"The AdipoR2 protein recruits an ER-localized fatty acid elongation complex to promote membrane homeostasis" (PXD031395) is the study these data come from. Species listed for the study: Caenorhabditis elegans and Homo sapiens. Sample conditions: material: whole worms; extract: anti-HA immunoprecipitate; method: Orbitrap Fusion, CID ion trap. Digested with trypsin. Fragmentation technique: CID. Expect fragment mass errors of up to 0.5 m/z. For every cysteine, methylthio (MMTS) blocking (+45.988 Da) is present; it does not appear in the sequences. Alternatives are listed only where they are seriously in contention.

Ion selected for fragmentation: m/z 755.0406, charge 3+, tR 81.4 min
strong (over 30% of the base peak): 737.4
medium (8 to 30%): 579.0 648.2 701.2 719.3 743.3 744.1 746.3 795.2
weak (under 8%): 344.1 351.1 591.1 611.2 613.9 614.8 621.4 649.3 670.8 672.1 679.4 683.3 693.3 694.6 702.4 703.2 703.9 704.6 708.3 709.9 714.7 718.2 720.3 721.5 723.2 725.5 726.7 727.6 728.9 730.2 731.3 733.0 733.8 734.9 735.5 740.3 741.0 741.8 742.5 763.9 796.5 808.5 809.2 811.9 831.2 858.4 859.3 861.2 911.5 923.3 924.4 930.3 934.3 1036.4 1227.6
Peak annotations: 344.1 [b3] | 579.0 [b11^2] | 591.1 [y5] | 648.2 [y6] | 649.3 [y6 13C] | 795.2 [y7] | 796.5 [y15^2] | 858.4 [b8] | 923.3 [y8] | 924.4 [y8 13C] | 1036.4 [y9] | 1227.6 [b12]
Matches:
- VEDVTQSVANLALQFGDDDVK [0.90]
Mods: none
Formula: C97H155N25O37
Calculated monoisotopic mass: 2262.1016 Da
Error: -0.7 ppm
Cleavages seen: 9 of 20
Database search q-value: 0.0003
Species: Caenorhabditis elegans
Residues whose order the peaks leave open: V1-D3, V4-Q6, S7-V8, A9-L11, D17-K21